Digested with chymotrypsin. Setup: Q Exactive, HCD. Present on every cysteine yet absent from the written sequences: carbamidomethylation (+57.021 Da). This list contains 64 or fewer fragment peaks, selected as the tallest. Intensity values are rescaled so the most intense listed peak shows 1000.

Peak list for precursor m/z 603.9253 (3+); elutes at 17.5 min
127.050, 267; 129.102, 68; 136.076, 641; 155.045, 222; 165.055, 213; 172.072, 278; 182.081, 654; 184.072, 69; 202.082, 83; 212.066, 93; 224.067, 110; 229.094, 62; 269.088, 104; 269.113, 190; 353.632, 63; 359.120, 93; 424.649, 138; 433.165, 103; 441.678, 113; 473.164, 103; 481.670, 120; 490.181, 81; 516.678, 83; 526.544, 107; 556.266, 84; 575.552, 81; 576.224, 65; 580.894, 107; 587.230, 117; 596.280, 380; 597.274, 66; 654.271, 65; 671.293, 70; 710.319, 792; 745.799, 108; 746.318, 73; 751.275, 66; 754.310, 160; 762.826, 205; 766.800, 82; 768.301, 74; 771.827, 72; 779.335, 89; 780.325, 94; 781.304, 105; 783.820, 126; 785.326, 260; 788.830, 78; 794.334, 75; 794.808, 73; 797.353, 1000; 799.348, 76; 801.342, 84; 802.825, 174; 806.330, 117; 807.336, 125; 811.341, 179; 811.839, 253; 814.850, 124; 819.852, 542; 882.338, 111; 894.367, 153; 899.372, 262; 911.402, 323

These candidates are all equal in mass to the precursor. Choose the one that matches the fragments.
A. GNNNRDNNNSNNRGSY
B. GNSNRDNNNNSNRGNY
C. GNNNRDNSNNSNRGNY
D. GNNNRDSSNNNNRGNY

Candidate A. Ion types: b and y; matched: 14 for A, 5 for B, 9 for C and 7 for D.

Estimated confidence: 0.99
Peak annotations:
136.076	imm Y
155.045	b2-17
172.072	b2
182.081	y1
184.072	int. NS-18
202.082	int. NS
229.094	int. NN
269.088	b3-17
269.113	y2
441.678	b8-17^2
556.266	b5
596.280	y5
654.271	b6-17
671.293	b6
710.319	y6
754.310	y13-17^2
762.826	y13^2
768.301	b7-17
779.335	y7-18
780.325	y7-17
785.326	b7
797.353	y7
806.330	b15-17^2
811.341	y14-17^2
811.839	y14-17^2 M+1
814.850	b15^2
819.852	y14^2
882.338	b8-17
894.367	y8-17
899.372	b8
911.402	y8